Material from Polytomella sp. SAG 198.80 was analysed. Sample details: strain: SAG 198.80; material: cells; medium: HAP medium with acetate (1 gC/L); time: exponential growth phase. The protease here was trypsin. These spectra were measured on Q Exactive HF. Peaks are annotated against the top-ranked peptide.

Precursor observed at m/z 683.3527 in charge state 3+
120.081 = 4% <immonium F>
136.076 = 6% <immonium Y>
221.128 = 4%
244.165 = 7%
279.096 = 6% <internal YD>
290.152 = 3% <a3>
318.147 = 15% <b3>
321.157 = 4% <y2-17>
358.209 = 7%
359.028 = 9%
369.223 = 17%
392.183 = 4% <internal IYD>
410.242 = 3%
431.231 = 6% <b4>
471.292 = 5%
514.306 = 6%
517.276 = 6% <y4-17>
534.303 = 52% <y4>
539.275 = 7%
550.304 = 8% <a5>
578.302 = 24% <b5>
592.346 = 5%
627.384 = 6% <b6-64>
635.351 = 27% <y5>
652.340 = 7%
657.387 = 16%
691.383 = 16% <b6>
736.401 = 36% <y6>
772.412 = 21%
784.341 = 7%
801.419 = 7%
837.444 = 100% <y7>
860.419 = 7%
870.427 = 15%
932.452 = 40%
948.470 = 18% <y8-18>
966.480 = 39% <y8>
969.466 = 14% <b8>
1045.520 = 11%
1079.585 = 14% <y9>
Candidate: M(+15.99)GLLFIYDLETTTPVYR
Estimated probability: 99%
Modifications: oxidation on M1
Formula: C95H146N20O28S
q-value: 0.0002
Observed mass: 2047.036 Da